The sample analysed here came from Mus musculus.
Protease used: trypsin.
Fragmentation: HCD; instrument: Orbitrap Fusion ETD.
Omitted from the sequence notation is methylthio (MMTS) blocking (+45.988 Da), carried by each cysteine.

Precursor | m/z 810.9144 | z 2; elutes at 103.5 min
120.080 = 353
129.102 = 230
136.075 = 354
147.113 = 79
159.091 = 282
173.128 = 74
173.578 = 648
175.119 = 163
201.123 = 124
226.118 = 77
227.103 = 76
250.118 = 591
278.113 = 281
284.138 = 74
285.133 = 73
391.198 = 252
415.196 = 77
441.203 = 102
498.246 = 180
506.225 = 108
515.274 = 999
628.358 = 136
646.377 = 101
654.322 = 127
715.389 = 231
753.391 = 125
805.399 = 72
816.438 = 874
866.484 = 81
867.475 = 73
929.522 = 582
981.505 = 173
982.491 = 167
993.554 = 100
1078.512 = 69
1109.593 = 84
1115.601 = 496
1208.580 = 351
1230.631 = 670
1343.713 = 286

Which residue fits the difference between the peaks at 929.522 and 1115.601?
The match is tryptophan (W): gap 186.079, residue mass 186.079.

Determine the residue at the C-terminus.
The residue is arginine (R).

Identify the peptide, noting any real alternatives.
{"NYLDWLTSIPWGR": "99%"}

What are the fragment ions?
175.119 y1; 515.274 y4; 628.358 y5; 715.389 y6; 816.438 y7; 929.522 y8; 1115.601 y9; 1230.631 y10; 1343.713 y11; 278.113 b2; 391.198 b3; 506.225 b4; 498.246 y4-NH3; 250.118 a2; 173.128 SI-CO internal; 201.123 SI internal; 284.138 PW internal; 415.196 LDW internal; 136.075 immonium Y; 159.091 immonium W

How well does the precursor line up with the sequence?
The error is +2.8 ppm relative to the theoretical m/z of 810.9121.